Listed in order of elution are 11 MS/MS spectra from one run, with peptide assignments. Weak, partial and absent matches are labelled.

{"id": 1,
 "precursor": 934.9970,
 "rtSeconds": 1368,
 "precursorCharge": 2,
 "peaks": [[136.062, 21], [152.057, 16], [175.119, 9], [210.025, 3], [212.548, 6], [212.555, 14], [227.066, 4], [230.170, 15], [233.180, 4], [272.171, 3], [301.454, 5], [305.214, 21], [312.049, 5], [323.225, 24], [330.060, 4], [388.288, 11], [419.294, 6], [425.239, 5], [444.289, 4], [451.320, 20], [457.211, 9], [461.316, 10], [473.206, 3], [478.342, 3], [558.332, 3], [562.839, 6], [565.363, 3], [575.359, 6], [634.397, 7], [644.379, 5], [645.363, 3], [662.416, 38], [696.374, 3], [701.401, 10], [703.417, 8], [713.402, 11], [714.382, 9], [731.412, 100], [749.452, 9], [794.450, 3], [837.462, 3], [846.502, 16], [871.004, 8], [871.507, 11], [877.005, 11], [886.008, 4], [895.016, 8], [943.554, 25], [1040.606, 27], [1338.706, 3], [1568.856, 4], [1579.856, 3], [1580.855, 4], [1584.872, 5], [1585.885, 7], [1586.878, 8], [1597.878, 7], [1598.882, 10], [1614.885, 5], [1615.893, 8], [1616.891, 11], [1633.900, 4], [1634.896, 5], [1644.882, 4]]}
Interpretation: (tmtpro)-RNSS(ph)PPPSPNK(tmtpro)
Confidence: 95%
Could also be: nothing close
PTMs: a TMTpro tag on the N-terminus, phosphorylation on S4 and a TMTpro tag on K11
Organism: Mus musculus
Labelled peaks: 305.214 cleaved tag, 451.320 y1+, 461.316 b1+, 558.332 b2-NH3+, 565.363 y2+, 575.359 b2+, 634.397 a3+, 644.379 b3-H2O+, 645.363 b3-NH3+, 662.416 y3+, 731.412 b4-H3PO4+, 749.452 y4+, 846.502 y5+, 886.008 precursor-H3PO4++, 943.554 y6+, 1040.606 y7+

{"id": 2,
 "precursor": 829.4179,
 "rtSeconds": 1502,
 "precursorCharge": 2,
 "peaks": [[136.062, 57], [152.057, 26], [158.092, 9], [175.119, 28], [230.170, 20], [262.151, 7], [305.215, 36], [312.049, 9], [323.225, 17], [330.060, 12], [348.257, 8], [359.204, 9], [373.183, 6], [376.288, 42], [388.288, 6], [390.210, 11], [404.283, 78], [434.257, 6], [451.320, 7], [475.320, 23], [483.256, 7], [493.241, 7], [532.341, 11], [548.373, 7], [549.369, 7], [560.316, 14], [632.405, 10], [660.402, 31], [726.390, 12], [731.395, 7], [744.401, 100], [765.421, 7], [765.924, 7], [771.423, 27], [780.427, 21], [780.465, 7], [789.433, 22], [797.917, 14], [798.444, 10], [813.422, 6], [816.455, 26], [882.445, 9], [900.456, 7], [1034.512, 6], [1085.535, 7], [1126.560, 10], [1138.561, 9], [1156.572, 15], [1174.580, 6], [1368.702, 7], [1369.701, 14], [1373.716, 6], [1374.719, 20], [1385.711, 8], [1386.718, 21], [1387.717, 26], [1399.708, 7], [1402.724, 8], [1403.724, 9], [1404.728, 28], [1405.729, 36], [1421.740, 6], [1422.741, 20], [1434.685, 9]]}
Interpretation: (tmtpro)-VAGQSS(ph)PSGIQSR
Confidence: 95%
Could also be: nothing close
PTMs: a TMTpro tag on the N-terminus and phosphorylation on S6
Organism: Mus musculus
Labelled peaks: 158.092 y1-NH3+, 175.119 y1+, 262.151 y2+, 305.215 cleaved tag, 373.183 y3-NH3+, 376.288 a1+, 390.210 y3+, 404.283 b1+, 475.320 b2+, 483.256 internal PSGIQ, 532.341 b3+, 560.316 y5+, 632.405 a4+, 660.402 b4+, 726.390 y7-H2O+, 744.401 y7+, 780.427 precursor-H3PO4++, 813.422 y8-H3PO4+, 816.455 b6-H3PO4+, 900.456 y9-H3PO4+, 1085.535 y11-H3PO4+, 1156.572 y12-H3PO4+

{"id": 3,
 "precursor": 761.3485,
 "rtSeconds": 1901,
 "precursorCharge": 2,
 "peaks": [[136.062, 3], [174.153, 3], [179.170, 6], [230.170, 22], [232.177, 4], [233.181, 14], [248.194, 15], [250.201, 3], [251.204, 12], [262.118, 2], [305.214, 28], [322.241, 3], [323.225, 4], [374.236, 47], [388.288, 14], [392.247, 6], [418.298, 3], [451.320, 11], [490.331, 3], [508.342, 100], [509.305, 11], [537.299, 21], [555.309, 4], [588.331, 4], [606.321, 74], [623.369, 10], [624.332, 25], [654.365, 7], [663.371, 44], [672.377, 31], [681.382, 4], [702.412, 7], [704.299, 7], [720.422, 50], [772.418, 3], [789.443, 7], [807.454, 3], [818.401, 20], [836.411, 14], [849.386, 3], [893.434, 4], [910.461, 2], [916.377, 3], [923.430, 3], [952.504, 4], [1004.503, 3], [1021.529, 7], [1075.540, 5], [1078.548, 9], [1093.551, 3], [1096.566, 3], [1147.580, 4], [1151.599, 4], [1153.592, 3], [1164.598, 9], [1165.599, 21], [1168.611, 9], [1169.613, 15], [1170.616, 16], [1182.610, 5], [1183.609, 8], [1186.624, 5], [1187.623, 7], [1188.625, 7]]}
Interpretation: (tmtpro)-S(ph)YS(ph)PDGK(tmtpro)
Confidence: 98%
Could also be: nothing close
PTMs: a TMTpro tag on the N-terminus, phosphorylation on S1, phosphorylation on S3 and a TMTpro tag on K7
Labelled peaks: 305.214 cleaved tag, 451.320 y1+, 490.331 y2-H2O+, 508.342 y2+, 537.299 b2-H3PO4+, 623.369 y3+, 702.412 y4-H2O+, 704.299 b3-H3PO4+, 720.422 y4+, 789.443 y5-H3PO4+, 916.377 b5-H3PO4+, 952.504 y6-H3PO4+

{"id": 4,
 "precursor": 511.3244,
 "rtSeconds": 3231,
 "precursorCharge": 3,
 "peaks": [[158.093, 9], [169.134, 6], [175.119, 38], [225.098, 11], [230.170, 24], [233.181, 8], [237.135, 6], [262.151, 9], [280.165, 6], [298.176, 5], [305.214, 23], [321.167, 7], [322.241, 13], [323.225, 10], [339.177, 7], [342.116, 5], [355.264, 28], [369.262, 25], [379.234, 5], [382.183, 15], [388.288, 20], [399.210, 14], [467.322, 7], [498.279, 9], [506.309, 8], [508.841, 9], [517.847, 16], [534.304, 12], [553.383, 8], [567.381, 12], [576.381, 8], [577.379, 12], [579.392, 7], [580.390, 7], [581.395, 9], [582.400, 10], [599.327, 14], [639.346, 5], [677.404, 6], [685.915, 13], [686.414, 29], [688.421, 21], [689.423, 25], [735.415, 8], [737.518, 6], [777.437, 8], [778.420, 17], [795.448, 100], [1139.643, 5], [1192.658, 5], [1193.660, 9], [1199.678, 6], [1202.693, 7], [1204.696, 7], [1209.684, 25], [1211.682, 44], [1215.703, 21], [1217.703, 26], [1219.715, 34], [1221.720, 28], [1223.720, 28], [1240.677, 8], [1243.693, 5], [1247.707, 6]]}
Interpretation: (tmtpro)-K(tmtpro)PVTVHSR
Confidence: 99%
Could also be: nothing close
PTMs: a TMTpro tag on the N-terminus and a TMTpro tag on K1
Organism: Mus musculus
Labelled peaks: 158.093 y1-NH3+, 175.119 y1+, 262.151 y2+, 280.165 internal PVT-H2O, 298.176 internal PVT, 305.214 cleaved tag, 369.262 b1++, 382.183 y3-NH3+, 399.210 y3+, 467.322 b3++, 498.279 y4+, 508.841 b4-H2O++, 517.847 b4++, 534.304 internal PVTVH, 567.381 b5++, 599.327 y5+, 737.518 b1+, 777.437 y7-H2O+, 778.420 y7-NH3+, 795.448 y7+

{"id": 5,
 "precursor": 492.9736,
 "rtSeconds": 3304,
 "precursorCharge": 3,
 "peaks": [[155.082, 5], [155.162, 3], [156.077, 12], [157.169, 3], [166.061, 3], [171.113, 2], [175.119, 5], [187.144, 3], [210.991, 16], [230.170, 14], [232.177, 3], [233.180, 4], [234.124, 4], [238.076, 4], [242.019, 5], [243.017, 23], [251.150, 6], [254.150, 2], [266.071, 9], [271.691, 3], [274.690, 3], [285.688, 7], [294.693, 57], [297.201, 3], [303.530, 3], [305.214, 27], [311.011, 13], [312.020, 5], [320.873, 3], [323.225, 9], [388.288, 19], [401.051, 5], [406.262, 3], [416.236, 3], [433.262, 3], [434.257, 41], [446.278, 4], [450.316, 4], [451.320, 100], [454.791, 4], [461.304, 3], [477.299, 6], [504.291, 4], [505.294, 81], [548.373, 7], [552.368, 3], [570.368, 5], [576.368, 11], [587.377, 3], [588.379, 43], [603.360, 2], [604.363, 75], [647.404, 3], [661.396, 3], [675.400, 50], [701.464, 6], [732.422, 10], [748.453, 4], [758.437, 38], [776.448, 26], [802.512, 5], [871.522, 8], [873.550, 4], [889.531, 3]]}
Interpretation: (tmtpro)-EAVATLHK(tmtpro)
Confidence: 99%
Could also be: nothing close
PTMs: a TMTpro tag on the N-terminus and a TMTpro tag on K8
Organism: Mus musculus
Labelled peaks: 171.113 internal AV, 251.150 internal LH, 294.693 y2++, 305.214 cleaved tag, 406.262 a1+, 434.257 b1+, 451.320 y1+, 477.299 a2+, 505.294 b2+, 570.368 y2-H2O+, 576.368 a3+, 588.379 y2+, 604.363 b3+, 647.404 a4+, 675.400 b4+, 701.464 y3+, 748.453 a5+, 758.437 b5-H2O+, 776.448 b5+, 802.512 y4+, 871.522 b6-H2O+, 873.550 y5+, 889.531 b6+

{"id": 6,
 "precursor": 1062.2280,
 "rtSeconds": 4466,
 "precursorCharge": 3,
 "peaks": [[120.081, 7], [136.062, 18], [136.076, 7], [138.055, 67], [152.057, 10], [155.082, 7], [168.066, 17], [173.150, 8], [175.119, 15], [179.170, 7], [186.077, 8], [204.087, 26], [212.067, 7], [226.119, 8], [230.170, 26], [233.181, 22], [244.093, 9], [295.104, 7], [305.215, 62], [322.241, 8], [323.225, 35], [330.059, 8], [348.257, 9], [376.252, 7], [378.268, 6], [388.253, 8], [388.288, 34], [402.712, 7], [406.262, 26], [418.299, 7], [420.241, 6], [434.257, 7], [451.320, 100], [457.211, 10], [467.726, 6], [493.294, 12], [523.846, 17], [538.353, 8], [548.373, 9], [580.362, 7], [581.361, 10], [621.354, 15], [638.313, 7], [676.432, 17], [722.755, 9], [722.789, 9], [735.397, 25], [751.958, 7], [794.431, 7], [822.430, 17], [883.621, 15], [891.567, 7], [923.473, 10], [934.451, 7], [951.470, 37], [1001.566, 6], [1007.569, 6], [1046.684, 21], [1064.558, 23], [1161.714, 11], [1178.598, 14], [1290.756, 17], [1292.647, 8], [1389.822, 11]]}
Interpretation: (tmtpro)-TSQNSELNNM(ox)QDLVEDYK(tmtpro)K(tmtpro)
Confidence: 99%
Could also be: nothing close
PTMs: a TMTpro tag on the N-terminus, oxidation on M10, a TMTpro tag on K18 and a TMTpro tag on K19
Organism: Homo sapiens
Labelled peaks: 136.076 imm(Y), 244.093 internal QD, 305.215 cleaved tag, 378.268 a1+, 406.262 b1+, 451.320 y1+, 493.294 b2+, 523.846 y3++, 581.361 y4++, 621.354 b3+, 735.397 b4+, 751.958 y7++, 794.431 a5+, 822.430 b5+, 883.621 y2+, 923.473 a6+, 934.451 b6-NH3+, 951.470 b6+, 1046.684 y3+, 1064.558 b7+, 1161.714 y4+, 1178.598 b8+, 1290.756 y5+, 1292.647 b9+, 1389.822 y6+

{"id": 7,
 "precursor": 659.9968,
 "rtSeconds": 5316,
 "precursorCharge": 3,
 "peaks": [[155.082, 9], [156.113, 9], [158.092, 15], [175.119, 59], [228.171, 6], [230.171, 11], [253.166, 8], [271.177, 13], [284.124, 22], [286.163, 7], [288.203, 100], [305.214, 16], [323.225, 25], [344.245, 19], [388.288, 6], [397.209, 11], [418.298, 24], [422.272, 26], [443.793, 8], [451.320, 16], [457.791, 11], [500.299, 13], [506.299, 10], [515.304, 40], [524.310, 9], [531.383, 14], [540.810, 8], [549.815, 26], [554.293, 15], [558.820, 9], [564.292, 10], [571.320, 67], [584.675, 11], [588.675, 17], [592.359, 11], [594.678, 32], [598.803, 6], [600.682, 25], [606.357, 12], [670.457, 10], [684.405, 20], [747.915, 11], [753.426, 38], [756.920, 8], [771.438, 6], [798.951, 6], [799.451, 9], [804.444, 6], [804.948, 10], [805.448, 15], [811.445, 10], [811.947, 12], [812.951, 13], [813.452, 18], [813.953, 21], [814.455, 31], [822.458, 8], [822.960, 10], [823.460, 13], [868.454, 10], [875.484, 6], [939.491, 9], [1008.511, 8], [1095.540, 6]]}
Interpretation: (tmtpro)-LLRSS(ph)ADS(ph)LPGELR
Confidence: 65%
Could also be: (tmtpro)-LLRS(ph)SADS(ph)LPGELR - 35%
Too few site-determining ions to place the modification firmly.
Organism: Mus musculus
Labelled peaks (best match): 155.082 internal PG, 158.092 y1-NH3+, 175.119 y1+, 271.177 y2-NH3+, 284.124 internal PGE, 286.163 y5++, 288.203 y2+, 305.214 cleaved tag, 344.245 b3++, 397.209 internal LPGE, 418.298 b1+, 422.272 b5-H3PO4++, 457.791 b6-H3PO4++, 515.304 b7-H3PO4++, 531.383 b2+, 554.293 y5-NH3+, 564.292 b7++, 571.320 y5+, 598.803 b8-H3PO4++, 670.457 b3-NH3+, 684.405 y6+, 753.426 y7-H3PO4+, 868.454 y8-H3PO4+, 939.491 y9-H3PO4+

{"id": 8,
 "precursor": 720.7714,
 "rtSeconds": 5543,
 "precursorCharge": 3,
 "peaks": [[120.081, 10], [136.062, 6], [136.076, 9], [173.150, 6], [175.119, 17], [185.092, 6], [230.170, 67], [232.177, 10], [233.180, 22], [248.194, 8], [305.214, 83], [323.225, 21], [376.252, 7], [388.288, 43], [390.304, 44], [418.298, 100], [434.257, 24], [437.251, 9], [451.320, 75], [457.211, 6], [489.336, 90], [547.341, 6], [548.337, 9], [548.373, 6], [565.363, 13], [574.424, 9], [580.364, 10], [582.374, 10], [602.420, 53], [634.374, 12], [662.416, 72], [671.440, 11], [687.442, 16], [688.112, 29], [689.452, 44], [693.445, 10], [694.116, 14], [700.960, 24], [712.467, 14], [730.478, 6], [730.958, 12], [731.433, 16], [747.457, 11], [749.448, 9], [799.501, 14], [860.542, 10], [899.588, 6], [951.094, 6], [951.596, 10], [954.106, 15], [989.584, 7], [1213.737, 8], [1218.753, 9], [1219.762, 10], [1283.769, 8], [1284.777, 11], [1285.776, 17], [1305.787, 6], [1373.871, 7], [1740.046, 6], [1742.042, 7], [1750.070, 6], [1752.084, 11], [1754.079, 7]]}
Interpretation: (tmtpro)-IAISPLK(tmtpro)S(ph)PNK(tmtpro)
Confidence: 99%
Could also be: nothing close
PTMs: a TMTpro tag on the N-terminus, a TMTpro tag on K7, phosphorylation on S8 and a TMTpro tag on K11
Organism: Mus musculus
Labelled peaks: 185.092 internal SP, 305.214 cleaved tag, 390.304 a1+, 418.298 b1+, 451.320 y1+, 489.336 b2+, 548.337 y2-NH3+, 565.363 y2+, 574.424 a3+, 582.374 y5-H3PO4++, 602.420 b3+, 662.416 y3+, 671.440 b4-H2O+, 687.442 y7-H3PO4++, 688.112 precursor-H3PO4+++, 689.452 b4+, 700.960 b8-H3PO4++, 730.478 internal SPLK(tmtpro), 730.958 y8-H3PO4++, 731.433 y4-H3PO4+, 899.588 b6+, 1373.871 y7-H3PO4+

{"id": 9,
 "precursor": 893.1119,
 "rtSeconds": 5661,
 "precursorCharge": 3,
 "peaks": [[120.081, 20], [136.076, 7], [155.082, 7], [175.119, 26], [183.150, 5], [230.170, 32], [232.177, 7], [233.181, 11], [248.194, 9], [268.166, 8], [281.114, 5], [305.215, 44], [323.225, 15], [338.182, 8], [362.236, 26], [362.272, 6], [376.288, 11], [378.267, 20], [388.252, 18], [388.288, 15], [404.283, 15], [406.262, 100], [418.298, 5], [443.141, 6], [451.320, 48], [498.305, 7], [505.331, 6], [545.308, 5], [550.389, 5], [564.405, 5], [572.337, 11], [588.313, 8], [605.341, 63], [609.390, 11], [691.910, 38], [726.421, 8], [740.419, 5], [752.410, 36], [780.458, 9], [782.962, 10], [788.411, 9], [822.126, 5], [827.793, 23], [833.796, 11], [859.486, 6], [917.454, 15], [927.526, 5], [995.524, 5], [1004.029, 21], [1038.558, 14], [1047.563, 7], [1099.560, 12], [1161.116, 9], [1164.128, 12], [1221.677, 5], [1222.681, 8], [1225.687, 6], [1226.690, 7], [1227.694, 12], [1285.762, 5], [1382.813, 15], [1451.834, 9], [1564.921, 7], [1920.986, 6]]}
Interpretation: (tmtpro)-TPS(ph)SEEIS(ph)PTK(tmtpro)FPGLYR
Confidence: 60%
Could also be: (tmtpro)-TPSS(ph)EEIS(ph)PTK(tmtpro)FPGLYR - 30%; (tmtpro)-T(ph)PSSEEIS(ph)PTK(tmtpro)FPGLYR - 10%
Too few site-determining ions to place the modification firmly.
Organism: Mus musculus
Labelled peaks (best match): 120.081 imm(F), 136.076 imm(Y), 155.082 internal PG, 175.119 y1+, 268.166 internal PGL, 305.215 cleaved tag, 338.182 y2+, 378.267 a1+, 406.262 b1+, 572.337 b3-H3PO4+, 588.313 y5-NH3+, 605.341 y5+, 691.910 y9++, 726.421 y10-H3PO4++, 752.410 y6+, 782.962 y11-H3PO4++, 788.411 b5-H3PO4+, 917.454 b6-H3PO4+, 1285.762 y8+, 1382.813 y9+, 1451.834 y10-H3PO4+, 1564.921 y11-H3PO4+, 1920.986 y13+

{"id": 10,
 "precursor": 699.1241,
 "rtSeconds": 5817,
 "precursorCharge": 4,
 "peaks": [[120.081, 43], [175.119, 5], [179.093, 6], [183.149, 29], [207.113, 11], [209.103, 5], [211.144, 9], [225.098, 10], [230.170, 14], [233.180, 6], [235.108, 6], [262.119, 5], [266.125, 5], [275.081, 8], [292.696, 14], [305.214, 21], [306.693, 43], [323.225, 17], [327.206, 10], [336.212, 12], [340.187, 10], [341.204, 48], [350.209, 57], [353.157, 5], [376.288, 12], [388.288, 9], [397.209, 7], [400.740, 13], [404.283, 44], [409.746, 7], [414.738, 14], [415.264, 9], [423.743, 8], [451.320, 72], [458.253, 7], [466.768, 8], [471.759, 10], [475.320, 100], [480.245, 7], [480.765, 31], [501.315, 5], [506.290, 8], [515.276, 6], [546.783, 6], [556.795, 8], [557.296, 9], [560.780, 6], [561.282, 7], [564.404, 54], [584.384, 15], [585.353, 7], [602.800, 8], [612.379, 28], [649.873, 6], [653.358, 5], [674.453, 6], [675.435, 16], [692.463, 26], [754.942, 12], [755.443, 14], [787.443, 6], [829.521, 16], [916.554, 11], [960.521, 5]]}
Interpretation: (tmtpro)-VAHSFNC(cam)TPIEGM(ox)LSHQLK(tmtpro)
Confidence: 99%
Could also be: nothing close
PTMs: a TMTpro tag on the N-terminus, carbamidomethylation on C7, oxidation on M13 and a TMTpro tag on K19
Organism: Mus musculus
Labelled peaks: 120.081 imm(F), 183.149 internal PI-CO, 207.113 internal SF-CO, 209.103 internal AH, 211.144 internal PI, 225.098 internal HS, 235.108 internal SF, 262.119 internal FN, 266.125 internal HQ, 275.081 internal NC(cam), 305.214 cleaved tag, 306.693 b3++, 340.187 internal PIE, 341.204 b4-H2O++, 350.209 b4++, 353.157 internal SHQ, 376.288 a1+, 397.209 internal PIEG, 404.283 b1+, 414.738 b5-H2O++, 415.264 y4++, 423.743 b5++, 451.320 y1+, 471.759 b6-H2O++, 475.320 b2+, 480.765 b6++, 560.780 b7++, 561.282 b7++ iso1, 564.404 y2+, 584.384 a3+, 612.379 b3+, 674.453 y3-H2O+, 675.435 y3-NH3+, 692.463 y3+, 829.521 y4+, 916.554 y5+, 960.521 b6+

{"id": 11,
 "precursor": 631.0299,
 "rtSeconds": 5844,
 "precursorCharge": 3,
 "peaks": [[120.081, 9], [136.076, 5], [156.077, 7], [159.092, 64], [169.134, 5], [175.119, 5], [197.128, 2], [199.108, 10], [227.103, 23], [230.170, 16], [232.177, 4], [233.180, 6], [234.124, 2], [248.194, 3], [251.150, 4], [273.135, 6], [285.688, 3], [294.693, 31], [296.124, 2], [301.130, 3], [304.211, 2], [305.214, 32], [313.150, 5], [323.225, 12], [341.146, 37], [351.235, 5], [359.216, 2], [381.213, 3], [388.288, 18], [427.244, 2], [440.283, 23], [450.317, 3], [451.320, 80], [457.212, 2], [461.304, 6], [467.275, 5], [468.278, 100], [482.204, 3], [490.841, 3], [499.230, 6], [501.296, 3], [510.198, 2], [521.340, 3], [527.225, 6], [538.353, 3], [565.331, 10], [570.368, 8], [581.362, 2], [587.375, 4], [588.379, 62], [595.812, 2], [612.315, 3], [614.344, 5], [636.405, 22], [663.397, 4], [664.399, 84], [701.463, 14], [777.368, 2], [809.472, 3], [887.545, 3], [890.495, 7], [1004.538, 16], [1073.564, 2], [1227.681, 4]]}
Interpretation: (tmtpro)-YPVPENWLHK(tmtpro)
Confidence: 99%
Could also be: nothing close
PTMs: a TMTpro tag on the N-terminus and a TMTpro tag on K10
Organism: Mus musculus
Labelled peaks: 136.076 imm(Y), 159.092 imm(W), 169.134 internal PV-CO, 197.128 internal PV, 199.108 internal PE-CO, 227.103 internal PE, 251.150 internal LH, 273.135 internal NW-CO, 294.693 y2++, 301.130 internal NW, 305.214 cleaved tag, 341.146 internal PEN, 351.235 y3++, 440.283 a1+, 451.320 y1+, 468.278 b1+, 501.296 y5++, 527.225 internal PENW, 565.331 b2+, 570.368 y2-H2O+, 588.379 y2+, 614.344 y7++, 636.405 a3+, 664.399 b3+, 701.463 y3+, 777.368 internal PENWLH, 887.545 y4+, 890.495 b5+, 1004.538 b6+, 1227.681 y7+

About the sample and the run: Species sampled: Mus musculus. Cells were lysed, digested, desalted and labelled with TMT16, then pooled. The pool was separated by high-pH HPLC into 40 fractions concatenated to 20. Phosphopeptides were enriched with TiO2 and analysed on a Q Exactive HF. Conditions of this sample: run type: fraction series; material: leukemia cells from xenograft; health: CRLF2-rearranged Ph-like B-cell acute lymphoblastic leukemia; treatment: ruxolitinib in vivo; extract: TiO2 phosphopeptide enrichment; mixed channels: ruxolitinib 0, 3, 7, 28, 56 days in two xenograft models; fraction: 20. Proteins were subjected to digestion with trypsin. Fragment spectra were generated by HCD and measured on Q Exactive HF.